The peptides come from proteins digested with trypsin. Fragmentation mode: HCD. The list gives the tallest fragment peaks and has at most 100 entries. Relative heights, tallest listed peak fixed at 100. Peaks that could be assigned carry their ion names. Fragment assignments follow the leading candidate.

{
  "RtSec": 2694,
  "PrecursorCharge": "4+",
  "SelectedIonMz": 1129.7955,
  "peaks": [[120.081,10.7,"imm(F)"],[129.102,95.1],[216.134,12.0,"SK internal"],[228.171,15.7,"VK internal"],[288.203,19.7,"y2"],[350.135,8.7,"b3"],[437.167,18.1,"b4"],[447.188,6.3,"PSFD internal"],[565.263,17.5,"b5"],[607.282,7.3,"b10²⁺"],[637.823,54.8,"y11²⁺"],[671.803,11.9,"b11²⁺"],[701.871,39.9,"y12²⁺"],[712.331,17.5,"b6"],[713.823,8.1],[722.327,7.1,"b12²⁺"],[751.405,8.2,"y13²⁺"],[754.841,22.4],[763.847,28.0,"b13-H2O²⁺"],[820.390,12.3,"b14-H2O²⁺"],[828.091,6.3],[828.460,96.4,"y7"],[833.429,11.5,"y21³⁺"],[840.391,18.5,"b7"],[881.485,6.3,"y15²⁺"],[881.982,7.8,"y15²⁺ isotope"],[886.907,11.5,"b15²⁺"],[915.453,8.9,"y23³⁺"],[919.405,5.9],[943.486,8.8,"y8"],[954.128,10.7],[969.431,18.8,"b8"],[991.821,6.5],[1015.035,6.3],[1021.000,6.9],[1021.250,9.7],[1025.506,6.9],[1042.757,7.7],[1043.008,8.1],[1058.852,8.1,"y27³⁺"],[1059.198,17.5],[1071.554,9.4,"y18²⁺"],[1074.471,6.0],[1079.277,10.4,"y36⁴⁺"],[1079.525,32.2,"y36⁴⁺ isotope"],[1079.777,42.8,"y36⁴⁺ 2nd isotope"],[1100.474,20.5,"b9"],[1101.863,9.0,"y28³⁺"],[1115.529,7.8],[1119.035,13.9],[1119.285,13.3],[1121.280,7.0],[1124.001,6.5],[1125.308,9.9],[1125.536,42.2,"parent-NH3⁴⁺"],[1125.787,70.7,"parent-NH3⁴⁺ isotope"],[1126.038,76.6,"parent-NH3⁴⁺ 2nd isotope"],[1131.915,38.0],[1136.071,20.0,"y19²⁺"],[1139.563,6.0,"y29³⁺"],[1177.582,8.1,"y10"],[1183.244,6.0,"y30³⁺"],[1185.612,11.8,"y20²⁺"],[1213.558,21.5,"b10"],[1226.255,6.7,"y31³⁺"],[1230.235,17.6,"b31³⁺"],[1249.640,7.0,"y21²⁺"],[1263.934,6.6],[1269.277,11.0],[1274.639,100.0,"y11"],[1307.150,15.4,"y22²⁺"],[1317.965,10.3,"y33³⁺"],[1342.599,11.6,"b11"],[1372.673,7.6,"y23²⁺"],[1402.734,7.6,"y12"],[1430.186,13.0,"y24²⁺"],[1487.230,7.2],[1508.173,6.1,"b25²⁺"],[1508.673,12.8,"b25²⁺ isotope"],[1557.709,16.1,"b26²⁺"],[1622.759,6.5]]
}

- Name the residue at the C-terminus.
  Arginine, symbol R.

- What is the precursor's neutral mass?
  4515.153 Da; that is (m/z − 1.00728) times 4.

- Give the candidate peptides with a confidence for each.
  - SDFSKFQEMIETTLDMDQVENHEFLVKPSFDPNLSELR 0.99